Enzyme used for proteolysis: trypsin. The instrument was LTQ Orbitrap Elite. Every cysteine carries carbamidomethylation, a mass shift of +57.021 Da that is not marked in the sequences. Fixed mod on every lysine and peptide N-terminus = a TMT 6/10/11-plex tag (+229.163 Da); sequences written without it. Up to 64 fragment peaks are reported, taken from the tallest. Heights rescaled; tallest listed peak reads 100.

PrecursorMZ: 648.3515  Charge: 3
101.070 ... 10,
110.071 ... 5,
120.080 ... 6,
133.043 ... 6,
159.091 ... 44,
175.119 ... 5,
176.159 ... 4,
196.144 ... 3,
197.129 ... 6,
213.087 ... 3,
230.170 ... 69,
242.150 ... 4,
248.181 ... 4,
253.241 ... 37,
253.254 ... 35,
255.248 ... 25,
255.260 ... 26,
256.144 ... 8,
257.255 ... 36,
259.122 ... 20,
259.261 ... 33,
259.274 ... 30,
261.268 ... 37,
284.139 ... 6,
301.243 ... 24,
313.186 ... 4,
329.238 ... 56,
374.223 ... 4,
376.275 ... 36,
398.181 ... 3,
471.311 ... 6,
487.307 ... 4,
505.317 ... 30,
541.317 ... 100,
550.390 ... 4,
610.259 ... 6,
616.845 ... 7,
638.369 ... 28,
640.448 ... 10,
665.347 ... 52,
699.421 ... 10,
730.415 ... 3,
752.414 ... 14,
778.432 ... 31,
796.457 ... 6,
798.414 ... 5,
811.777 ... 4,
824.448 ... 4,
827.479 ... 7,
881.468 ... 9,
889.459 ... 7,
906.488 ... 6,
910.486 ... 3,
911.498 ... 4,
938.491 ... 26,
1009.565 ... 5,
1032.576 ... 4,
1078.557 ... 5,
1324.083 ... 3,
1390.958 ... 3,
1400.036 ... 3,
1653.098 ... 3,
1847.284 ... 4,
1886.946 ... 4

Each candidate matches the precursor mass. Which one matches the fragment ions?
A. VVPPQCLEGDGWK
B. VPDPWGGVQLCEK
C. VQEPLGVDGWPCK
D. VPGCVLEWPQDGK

B = VPDPWGGVQLCEK. Matched b and y ions per candidate: 3 for A, 11 for B, 2 for C and 2 for D.

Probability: 99%
Ion assignments: Q immonium (101.070), C(cam) immonium (133.043), W immonium (159.091), int(PD) (213.087), tag ion (230.170), int(QL) (242.150), int(PW-CO) (256.144), int(PW) (284.139), a(1) (301.243), b(1) (329.238), y(1) (376.275), int(PWGG) (398.181), y(2)-H2O (487.307), y(2) (505.317), b(3) (541.317), int(PDPWGG) (610.259), b(4) (638.369), y(3) (665.347), y(4) (778.432), a(5) (796.457), b(5) (824.448), b(6) (881.468), y(5)-NH3 (889.459), y(5) (906.488), b(7) (938.491)